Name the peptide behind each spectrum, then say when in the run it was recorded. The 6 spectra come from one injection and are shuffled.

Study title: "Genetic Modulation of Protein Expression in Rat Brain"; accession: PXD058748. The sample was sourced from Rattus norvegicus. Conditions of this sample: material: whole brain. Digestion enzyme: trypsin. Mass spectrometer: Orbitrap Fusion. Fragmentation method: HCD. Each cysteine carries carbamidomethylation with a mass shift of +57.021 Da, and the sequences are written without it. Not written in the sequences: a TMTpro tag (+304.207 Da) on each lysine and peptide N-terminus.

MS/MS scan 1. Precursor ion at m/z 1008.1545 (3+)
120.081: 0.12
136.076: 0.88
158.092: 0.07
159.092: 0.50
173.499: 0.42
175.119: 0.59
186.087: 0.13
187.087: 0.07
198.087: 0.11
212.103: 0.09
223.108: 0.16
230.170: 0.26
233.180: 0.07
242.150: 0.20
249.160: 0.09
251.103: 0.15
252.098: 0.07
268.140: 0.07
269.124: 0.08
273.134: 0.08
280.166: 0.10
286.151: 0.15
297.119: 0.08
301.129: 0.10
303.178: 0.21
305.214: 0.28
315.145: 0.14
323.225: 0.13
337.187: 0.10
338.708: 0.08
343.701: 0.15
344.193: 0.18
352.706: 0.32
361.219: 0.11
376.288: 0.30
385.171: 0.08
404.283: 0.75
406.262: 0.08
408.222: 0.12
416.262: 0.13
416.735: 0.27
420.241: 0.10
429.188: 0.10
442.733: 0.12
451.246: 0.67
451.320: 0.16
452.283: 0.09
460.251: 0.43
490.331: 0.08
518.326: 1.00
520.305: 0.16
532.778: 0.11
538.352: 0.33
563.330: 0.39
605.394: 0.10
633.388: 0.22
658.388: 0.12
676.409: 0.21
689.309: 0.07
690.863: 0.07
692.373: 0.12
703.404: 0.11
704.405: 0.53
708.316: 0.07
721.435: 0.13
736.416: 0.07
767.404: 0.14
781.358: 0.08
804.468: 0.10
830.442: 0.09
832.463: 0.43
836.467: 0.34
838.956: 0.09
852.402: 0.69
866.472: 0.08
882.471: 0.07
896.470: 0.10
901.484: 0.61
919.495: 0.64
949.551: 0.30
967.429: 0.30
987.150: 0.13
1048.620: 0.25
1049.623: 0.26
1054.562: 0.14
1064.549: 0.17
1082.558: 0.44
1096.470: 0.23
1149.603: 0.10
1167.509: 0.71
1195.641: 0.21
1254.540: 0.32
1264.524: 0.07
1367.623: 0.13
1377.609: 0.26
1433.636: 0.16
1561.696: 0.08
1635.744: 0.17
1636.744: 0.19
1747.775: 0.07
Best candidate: VNWQSYLQGQM(ox)ISAEDCEFIQR [very likely, 90%]
Interpreted peaks: immonium F 120.08; immonium Y 136.08; y1-NH3 158.09; immonium W 159.09; y1 175.12; internal QG 186.09; internal SY-CO 223.11; internal LQ 242.15; internal SY 251.10; internal NW-CO 273.13; y2-NH3 286.15; internal NW 301.13; y2 303.18; intact tag 305.21; internal WQ 315.15; a1 376.29; b1 404.28; y3 416.26; internal NWQ 429.19; a2 490.33; b2 518.33; y4 563.33; a3 676.41; y5 692.37; b3 704.41; a4 804.47; b4 832.46; y6 852.40; b5-H2O 901.48; b5 919.50; y7 967.43; a6 1054.56; b6-H2O 1064.55; b6 1082.56; y8 1096.47; y9 1167.51; b7 1195.64; y10 1254.54; y11 1367.62; y14-CH4SO 1635.74; y14-CH4SO M+1 1636.74
Recorded at 87.8 min

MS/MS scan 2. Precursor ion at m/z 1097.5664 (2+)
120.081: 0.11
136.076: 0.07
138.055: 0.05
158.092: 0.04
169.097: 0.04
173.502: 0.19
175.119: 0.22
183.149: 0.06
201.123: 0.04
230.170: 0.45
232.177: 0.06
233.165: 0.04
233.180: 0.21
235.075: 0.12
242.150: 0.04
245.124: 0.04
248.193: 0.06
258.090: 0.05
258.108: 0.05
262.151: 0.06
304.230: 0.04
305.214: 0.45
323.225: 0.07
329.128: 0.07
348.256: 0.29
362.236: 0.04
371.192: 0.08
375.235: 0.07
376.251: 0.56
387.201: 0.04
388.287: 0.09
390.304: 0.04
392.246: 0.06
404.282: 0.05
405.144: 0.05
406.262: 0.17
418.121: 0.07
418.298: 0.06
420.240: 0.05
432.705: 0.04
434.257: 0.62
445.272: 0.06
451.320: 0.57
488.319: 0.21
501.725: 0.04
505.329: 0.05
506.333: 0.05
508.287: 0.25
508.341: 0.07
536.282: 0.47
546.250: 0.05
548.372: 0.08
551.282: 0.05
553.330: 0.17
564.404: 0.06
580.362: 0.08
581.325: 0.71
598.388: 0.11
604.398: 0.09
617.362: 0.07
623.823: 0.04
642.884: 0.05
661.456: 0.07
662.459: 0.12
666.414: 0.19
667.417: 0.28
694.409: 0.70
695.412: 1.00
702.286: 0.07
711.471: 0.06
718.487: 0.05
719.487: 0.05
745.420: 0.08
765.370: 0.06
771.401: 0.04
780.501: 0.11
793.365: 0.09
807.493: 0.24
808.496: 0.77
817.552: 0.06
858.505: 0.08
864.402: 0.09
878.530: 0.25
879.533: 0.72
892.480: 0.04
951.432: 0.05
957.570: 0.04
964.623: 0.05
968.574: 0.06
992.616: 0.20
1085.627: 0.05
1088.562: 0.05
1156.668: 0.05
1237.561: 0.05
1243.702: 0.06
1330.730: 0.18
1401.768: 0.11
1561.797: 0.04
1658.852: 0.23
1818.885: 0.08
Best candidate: ACPCASSAQVLQELLSR [near certain, 99%]
Interpreted peaks: y1-NH3 158.09; y1 175.12; y2-NH3 245.12; y2 262.15; intact tag 305.21; internal PCA 329.13; a1 348.26; internal LQE 371.19; y3 375.24; b1 376.25; internal CPC 418.12; y4 488.32; a2 508.29; b2 536.28; y5 617.36; y6 745.42; a4 765.37; b4 793.37; y7 858.51; b5 864.40; b6 951.43; y8 957.57; y9 1085.63; precursor-H2O++ 1088.56; y10 1156.67; b9 1237.56; y11 1243.70; y12 1330.73; y13 1401.77; y14 1561.80; y15 1658.85; y16 1818.89
Recorded at 92.8 min

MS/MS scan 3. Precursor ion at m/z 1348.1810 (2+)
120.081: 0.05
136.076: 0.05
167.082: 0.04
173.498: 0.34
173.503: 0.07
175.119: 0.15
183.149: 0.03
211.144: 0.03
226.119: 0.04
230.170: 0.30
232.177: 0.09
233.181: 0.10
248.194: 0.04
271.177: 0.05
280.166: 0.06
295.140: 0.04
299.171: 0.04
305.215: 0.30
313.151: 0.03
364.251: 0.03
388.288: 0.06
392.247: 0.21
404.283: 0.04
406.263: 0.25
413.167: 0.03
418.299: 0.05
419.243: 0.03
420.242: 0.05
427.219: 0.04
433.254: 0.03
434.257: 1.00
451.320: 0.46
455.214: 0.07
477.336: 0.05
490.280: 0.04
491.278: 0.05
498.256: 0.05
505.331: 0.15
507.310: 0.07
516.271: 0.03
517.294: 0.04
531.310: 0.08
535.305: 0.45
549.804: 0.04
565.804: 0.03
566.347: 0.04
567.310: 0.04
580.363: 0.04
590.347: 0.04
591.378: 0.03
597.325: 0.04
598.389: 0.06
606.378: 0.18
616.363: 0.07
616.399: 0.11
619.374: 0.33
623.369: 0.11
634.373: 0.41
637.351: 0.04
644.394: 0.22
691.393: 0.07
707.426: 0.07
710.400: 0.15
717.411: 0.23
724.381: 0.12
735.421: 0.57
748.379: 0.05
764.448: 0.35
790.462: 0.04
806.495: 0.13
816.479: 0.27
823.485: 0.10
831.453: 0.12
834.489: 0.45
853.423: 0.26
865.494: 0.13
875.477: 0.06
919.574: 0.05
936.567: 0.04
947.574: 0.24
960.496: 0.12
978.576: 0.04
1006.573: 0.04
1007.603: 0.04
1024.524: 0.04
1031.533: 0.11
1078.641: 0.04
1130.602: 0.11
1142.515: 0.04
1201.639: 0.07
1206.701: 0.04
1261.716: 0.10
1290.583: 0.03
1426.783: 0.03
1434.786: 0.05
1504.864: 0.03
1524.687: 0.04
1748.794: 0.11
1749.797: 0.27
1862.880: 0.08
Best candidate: ETVTVLPGASFFSSDESFAMIR [near certain, 99%]
Interpreted peaks: immonium F 120.08; y1 175.12; internal LP-CO 183.15; internal LP 211.14; internal PGA 226.12; y2-NH3 271.18; intact tag 305.22; internal PGAS 313.15; a1 406.26; y3 419.24; b1 434.26; y4 490.28; a2 507.31; b2-H2O 517.29; b2 535.31; a3 606.38; b3-H2O 616.36; b3 634.37; y5 637.35; a4 707.43; b4-H2O 717.41; y6 724.38; b4 735.42; a5 806.50; b5-H2O 816.48; b5 834.49; y7 853.42; a6 919.57; b6 947.57; y10 1142.52; y16 1748.79
Recorded at 96.3 min

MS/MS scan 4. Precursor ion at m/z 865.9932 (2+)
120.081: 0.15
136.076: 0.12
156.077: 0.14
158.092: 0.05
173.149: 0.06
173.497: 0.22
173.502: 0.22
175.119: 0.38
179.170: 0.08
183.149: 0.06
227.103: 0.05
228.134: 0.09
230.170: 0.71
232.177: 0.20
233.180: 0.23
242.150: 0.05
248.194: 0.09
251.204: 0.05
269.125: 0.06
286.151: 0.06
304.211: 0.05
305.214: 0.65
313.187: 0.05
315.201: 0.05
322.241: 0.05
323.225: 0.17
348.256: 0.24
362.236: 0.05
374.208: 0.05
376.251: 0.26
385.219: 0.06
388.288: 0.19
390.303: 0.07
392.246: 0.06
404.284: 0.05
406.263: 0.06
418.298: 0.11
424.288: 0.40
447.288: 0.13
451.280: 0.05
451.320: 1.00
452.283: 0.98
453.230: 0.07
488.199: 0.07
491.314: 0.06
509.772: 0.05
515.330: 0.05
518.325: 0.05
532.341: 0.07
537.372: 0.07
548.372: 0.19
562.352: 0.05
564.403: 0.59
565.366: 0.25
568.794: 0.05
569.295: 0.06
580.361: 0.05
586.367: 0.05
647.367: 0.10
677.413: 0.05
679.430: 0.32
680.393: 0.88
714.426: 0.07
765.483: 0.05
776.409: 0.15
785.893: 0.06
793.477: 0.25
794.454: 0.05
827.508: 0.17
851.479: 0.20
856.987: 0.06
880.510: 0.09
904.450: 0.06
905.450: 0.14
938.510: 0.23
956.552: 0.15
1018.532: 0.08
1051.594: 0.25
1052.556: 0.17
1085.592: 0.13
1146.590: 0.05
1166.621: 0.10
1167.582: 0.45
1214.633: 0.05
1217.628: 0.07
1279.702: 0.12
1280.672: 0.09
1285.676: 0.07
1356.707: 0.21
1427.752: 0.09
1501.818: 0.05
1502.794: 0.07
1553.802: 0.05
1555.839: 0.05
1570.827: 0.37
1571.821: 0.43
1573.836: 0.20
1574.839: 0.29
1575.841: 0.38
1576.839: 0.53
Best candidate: FIDLSGDDIK [near certain, 99%]
Interpreted peaks: immonium F 120.08; intact tag 305.21; a1 424.29; y1 451.32; b1 452.28; a2 537.37; y2 564.40; b2 565.37; y3 679.43; b3 680.39; a4 765.48; b4 793.48; y4 794.45; y5 851.48; precursor-H2O++ 856.99; b5 880.51; y6 938.51; y7 1051.59; b7 1052.56; y8 1166.62; b8 1167.58; y9 1279.70; b9 1280.67
Probably mixed in: AAAEEELQALVQR, charge 2, m/z 866.49; its peaks: y1 175.12; b2 447.29; y4 515.33; b3 518.33; y5 586.37; b4 647.37; y6 714.43; b5 776.41; y7 827.51; b6 905.45; y8 956.55; b7 1018.53; y9 1085.59; b8 1146.59; y10 1214.63; b9 1217.63; y11 1285.68; y12 1356.71
Recorded at 83.1 min

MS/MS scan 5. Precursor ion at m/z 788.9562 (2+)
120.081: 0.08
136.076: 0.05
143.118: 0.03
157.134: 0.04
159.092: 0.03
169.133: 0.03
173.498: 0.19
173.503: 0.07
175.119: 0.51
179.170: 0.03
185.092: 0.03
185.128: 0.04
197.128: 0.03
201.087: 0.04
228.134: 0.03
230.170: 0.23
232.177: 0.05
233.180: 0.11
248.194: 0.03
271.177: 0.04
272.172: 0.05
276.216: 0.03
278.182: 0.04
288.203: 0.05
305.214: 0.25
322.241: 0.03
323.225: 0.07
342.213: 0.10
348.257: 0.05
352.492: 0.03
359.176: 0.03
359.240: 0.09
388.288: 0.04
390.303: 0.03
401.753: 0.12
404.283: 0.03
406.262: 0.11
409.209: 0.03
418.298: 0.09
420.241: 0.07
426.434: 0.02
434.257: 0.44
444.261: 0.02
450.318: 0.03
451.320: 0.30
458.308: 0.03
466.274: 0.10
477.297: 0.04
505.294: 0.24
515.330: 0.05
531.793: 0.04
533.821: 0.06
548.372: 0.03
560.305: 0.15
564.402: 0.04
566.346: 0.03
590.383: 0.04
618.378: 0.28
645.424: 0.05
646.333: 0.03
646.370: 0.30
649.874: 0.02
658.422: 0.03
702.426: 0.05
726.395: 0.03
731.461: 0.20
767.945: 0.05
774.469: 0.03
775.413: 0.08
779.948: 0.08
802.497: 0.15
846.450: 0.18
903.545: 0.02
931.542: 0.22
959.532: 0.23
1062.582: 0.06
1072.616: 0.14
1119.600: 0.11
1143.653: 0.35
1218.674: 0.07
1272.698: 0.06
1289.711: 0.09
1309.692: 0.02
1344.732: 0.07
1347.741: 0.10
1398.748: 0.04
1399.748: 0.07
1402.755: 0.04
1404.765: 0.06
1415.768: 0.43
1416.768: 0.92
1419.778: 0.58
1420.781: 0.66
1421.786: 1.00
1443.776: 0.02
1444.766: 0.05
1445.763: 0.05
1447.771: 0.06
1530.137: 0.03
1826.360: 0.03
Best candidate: EALLAEMGVAIR [near certain, 99%]
Interpreted peaks: y1 175.12; internal GVA 228.13; y2-NH3 271.18; y2 288.20; intact tag 305.21; y3-NH3 342.21; internal MGVA 359.18; y3 359.24; a1 406.26; b1 434.26; y4 458.31; a2 477.30; b2 505.29; y5 515.33; a3 590.38; b3 618.38; y6 646.37; b4 731.46; y7 775.41; precursor-H2O++ 779.95; b5 802.50; y8 846.45; a6 903.55; b6 931.54; y9 959.53; b7 1062.58; y10 1072.62; b8 1119.60; y11 1143.65; b9 1218.67; b10 1289.71
Recorded at 92.2 min

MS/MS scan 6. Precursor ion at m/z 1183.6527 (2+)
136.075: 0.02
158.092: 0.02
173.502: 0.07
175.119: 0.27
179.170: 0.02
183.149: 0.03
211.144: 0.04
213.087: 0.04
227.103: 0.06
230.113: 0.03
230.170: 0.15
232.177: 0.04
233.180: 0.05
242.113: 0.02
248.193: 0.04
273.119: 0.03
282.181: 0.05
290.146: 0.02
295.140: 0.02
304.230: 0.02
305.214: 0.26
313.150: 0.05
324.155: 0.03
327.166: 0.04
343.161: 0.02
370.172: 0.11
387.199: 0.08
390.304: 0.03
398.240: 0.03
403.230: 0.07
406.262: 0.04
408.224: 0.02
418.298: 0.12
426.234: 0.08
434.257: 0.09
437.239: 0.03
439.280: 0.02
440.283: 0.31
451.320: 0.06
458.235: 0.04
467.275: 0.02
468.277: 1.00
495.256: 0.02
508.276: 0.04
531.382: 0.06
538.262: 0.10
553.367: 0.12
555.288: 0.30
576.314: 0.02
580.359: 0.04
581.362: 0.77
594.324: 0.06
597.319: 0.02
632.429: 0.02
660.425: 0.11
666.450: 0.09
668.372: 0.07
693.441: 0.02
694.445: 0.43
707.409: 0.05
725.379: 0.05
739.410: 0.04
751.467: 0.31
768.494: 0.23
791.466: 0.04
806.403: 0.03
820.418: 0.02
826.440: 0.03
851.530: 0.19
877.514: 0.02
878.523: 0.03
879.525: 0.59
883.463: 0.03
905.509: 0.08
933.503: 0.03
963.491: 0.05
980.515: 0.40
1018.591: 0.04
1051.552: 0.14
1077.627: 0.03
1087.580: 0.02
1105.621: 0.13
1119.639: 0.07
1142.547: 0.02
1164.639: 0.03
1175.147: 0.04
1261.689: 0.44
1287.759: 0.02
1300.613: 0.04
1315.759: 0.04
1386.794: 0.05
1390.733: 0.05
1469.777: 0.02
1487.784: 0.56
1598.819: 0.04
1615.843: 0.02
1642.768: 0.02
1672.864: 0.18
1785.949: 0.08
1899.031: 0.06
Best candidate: YLLGQPEPLAPGSALPAPDR [near certain, 99%]
Interpreted peaks: immonium Y 136.08; y1-NH3 158.09; y1 175.12; internal PL-CO 183.15; internal PL 211.14; internal PD 213.09; internal PE 227.10; internal PGS 242.11; y2-NH3 273.12; internal PLA 282.18; y2 290.15; intact tag 305.21; internal APGS 313.15; internal PEP 324.16; y3-NH3 370.17; y3 387.20; internal PGSAL 426.23; internal PEPL 437.24; a1 440.28; y4 458.24; b1 468.28; internal PEPLA 508.28; y5-NH3 538.26; a2 553.37; y5 555.29; b2 581.36; a3 666.45; y6 668.37; b3 694.45; y7 739.41; b4 751.47; y8 826.44; a5 851.53; b5 879.53; y9 883.46; y10-NH3 963.49; y10 980.52; y11 1051.55; a7 1077.63; b7 1105.62; y12 1164.64; precursor-NH3++ 1175.15; y13 1261.69; a9 1287.76; b9 1315.76; b10 1386.79; y14 1390.73; y15-H2O 1469.78; y15 1487.78; y16-NH3 1598.82; y16 1615.84; y17 1672.86; y18 1785.95; y19 1899.03
Probably mixed in: EYQLNDSAAYYLNDLDR, charge 2, m/z 1184.07; its peaks: y3 403.23; b2 597.32; b3 725.38; y9 1142.55; y11 1300.61; y14 1642.77
Recorded at 87.4 min